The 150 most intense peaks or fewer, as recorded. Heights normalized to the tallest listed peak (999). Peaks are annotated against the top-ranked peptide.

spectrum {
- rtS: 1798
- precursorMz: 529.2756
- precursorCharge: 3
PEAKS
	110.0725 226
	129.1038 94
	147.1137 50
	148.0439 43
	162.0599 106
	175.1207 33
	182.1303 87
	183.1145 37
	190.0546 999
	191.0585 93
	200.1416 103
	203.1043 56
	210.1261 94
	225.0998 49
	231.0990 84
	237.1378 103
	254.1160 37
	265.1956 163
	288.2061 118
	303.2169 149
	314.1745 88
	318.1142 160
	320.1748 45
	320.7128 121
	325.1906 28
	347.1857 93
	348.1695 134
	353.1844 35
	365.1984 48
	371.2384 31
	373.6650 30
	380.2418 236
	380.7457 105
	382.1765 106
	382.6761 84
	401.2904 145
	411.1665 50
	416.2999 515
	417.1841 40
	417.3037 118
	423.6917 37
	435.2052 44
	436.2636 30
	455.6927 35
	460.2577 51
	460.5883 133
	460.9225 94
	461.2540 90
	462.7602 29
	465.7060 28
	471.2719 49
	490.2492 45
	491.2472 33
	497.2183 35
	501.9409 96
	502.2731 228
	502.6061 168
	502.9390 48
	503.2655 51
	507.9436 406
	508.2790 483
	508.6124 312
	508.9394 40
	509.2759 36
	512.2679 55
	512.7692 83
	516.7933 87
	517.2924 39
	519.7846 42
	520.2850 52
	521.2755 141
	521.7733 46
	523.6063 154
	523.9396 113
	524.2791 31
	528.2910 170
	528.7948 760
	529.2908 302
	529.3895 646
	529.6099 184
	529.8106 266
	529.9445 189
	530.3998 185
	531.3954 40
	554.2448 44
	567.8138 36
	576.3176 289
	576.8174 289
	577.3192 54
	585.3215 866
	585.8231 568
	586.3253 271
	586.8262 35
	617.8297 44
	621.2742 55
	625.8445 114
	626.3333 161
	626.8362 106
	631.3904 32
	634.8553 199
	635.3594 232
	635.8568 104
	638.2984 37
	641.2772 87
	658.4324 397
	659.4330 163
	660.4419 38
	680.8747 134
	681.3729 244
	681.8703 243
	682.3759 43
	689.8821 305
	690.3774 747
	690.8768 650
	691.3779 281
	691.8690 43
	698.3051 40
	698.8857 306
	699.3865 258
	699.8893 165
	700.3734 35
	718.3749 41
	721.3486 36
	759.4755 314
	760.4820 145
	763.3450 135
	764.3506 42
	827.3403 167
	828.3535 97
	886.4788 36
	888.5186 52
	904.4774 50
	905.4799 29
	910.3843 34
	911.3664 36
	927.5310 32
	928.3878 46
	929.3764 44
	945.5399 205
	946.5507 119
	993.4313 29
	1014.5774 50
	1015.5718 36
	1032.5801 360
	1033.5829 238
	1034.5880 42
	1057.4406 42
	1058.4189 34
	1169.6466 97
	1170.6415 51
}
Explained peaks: {"147.1137": "y1", "303.2169": "y2", "416.2999": "y3", "265.1956": "y4++", "658.4324": "y5", "759.4755": "y6", "380.2418": "y6++", "888.5186": "y7", "945.5399": "y8", "1032.5801": "y9", "516.7933": "y9++", "1169.6466": "y10", "585.3215": "y10++", "634.8553": "y11++", "698.8857": "y12++", "190.0546": "b1", "318.1142": "b2", "417.1841": "b3", "554.2448": "b4", "641.2772": "b5", "698.3051": "b6", "827.3403": "b7", "928.3878": "b8", "1057.4406": "b9", "129.1038": "y1-H2O", "200.1416": "y3-NH3++", "320.7128": "y5-H2O++", "371.2384": "y6-H2O++", "927.5310": "y8-H2O", "1014.5774": "y9-H2O", "508.2790": "y9-NH3++", "576.3176": "y10-H2O++", "625.8445": "y11-H2O++", "626.3333": "y11-NH3++", "689.8821": "y12-H2O++", "690.3774": "y12-NH3++", "254.1160": "b2-CH4SO", "353.1844": "b3-CH4SO", "763.3450": "b7-CH4SO", "910.3843": "b8-H2O", "911.3664": "b8-NH3", "455.6927": "b8-H2O++", "993.4313": "b9-CH4SO", "162.0599": "a1", "507.9436": "parent-CH4SO+++", "523.6063": "parent-NH3+++", "203.1043": "ET-CO internal", "225.0998": "HS internal", "231.0990": "ET internal", "237.1378": "VH internal", "365.1984": "QVH internal", "411.1665": "HSGE internal", "110.0725": "imm. H", "191.0585": "b1 iso1", "380.7457": "y6++ iso1", "417.3037": "y3 iso1", "517.2924": "y9++ iso1", "523.9396": "parent-NH3+++ iso1", "524.2791": "parent-NH3+++ iso2", "576.8174": "y10-H2O++ iso1", "577.3192": "y10-H2O++ iso2", "585.8231": "y10++ iso1", "586.3253": "y10++ iso2", "586.8262": "y10++ iso3", "626.8362": "y11-NH3++ iso1", "635.3594": "y11++ iso1", "635.8568": "y11++ iso2", "659.4330": "y5 iso1", "660.4419": "y5 iso2", "690.8768": "y12-NH3++ iso1", "691.3779": "y12-NH3++ iso2", "699.3865": "y12++ iso1", "699.8893": "y12++ iso2", "760.4820": "y6 iso1", "764.3506": "b7-CH4SO iso1", "946.5507": "y8 iso1", "1015.5718": "y9-H2O iso1", "1033.5829": "y9 iso1", "1034.5880": "y9 iso2", "1170.6415": "y10 iso1"}
Interpretation: [+42.0106]-M[+15.9949]QVHSGETEILRK
How sure: 99%
Next best: nothing close
Calculated monoisotopic mass: 1584.7930 Da; Precursor mass error: +7.5 ppm; Explained intensity: 66%; Bond coverage: 12 of 12

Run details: Material from Homo sapiens was analysed. Peptide fragmentation: HCD.